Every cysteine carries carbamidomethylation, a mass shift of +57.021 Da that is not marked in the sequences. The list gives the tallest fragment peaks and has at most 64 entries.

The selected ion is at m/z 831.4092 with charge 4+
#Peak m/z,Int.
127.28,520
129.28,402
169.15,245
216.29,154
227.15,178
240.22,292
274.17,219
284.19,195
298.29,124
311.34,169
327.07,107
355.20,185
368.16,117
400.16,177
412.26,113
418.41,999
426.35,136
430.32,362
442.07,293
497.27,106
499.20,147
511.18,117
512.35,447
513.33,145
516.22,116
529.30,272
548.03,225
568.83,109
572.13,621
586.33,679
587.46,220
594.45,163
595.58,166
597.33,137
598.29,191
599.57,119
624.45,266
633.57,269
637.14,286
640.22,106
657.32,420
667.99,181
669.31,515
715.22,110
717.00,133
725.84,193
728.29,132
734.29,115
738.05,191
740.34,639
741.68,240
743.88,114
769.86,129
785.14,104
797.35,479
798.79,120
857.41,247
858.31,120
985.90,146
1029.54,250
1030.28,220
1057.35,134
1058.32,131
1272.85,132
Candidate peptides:
1. KTEAPAAAGPEAK(+43.01)SDAAPAASDSKPSSAEPAPSSK (prob. 85%)
2. something else (prob. 15%)
Modifications: carbamylation on K13
Elemental formula: C138H224N40O55
Explained intensity: 49%
Protein's organism: Mus musculus
Precursor neutral mass: 3321.608 Da
Identified fragments:
- y4, 418.41
- y6, 586.33
- b8, 740.34
- y18+++, 572.13
- b7, 669.31
- b9, 797.35
- b11++, 512.35
- b4, 430.32
- y11++, 529.30
- b13++, 633.57
- y22++, 1029.54
- y18++, 857.41
- b12++, 548.03
- y6 M+1, 587.46
- b6, 598.29
- y4-H2O, 400.16
- y21++, 985.90
- y11, 1057.35
- b16++, 769.86
- b15++, 734.29
- y23+++, 743.88
- b4-H2O, 412.26
- y7, 715.22

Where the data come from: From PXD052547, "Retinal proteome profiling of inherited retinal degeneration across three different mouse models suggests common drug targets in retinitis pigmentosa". Organism(s): Mus musculus. Conditions of this sample: material: retina; genotype: RhoP23H/WT heterozygous; health: retinitis pigmentosa model (autosomal dominant). The digest was prepared with trypsin. Recorded with HCD fragmentation (instrument: Orbitrap Fusion Lumos). The fragment scans are low resolution (about ±0.5 m/z).